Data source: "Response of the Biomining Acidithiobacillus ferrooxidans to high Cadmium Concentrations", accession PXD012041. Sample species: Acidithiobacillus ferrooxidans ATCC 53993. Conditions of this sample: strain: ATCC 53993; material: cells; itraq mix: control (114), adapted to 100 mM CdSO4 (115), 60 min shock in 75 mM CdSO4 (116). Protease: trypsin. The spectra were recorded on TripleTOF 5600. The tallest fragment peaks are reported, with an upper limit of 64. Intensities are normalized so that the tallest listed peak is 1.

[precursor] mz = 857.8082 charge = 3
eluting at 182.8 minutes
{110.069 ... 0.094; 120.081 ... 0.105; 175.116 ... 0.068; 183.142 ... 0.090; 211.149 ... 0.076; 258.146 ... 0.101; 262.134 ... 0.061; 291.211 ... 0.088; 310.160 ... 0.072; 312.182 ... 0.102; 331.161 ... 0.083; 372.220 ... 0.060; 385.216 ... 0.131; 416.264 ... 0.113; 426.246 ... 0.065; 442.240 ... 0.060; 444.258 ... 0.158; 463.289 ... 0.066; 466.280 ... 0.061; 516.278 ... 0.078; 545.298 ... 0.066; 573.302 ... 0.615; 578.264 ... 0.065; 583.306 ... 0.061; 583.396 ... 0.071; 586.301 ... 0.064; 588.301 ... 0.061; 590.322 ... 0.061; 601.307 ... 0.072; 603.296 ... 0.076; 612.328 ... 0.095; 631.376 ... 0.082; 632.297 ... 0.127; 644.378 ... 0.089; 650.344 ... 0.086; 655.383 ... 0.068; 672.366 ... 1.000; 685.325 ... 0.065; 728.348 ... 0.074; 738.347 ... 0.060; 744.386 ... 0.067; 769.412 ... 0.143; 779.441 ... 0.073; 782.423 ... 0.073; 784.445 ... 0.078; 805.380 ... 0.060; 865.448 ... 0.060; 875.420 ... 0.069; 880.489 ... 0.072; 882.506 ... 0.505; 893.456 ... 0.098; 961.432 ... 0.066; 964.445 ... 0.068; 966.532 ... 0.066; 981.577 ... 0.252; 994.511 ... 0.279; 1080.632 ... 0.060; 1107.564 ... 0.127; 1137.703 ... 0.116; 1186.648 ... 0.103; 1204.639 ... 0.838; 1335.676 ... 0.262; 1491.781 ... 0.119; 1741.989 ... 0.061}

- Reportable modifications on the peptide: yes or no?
  Reportable modification: yes; an iTRAQ 4-plex tag on the N-terminus.

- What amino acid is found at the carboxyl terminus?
  R, arginine.

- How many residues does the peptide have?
  The peptide has 22 residues.

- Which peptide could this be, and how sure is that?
  1. [iTRAQ4plex]-EGIEVPLVVGVMPITNFEQISR 99%

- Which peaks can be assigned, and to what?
  * 120.081 = imm. F
* 175.116 = y1
* 416.264 = a3
* 426.246 = b3-H2O
* 444.258 = b3
* 545.298 = y9-H2O 2+
* 573.302 = b4
* 644.378 = a5
* 672.366 = b5
* 769.412 = b6
* 875.420 = y7-H2O
* 882.506 = b7
* 893.456 = y7
* 981.577 = b8
* 994.511 = y8
* 1080.632 = b9
* 1107.564 = y9
* 1204.639 = y10
* 1335.676 = y11
* 1491.781 = y13

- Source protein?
  Methylenetetrahydrofolate reductase (metF, A0A2W1KJ38), residues 181 to 202.

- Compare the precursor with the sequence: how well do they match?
  The calculated m/z equals 857.8039; accordingly, the error equals +5.0 ppm.

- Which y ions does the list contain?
  y1, y7, y8, y9, y10, y11 and y13.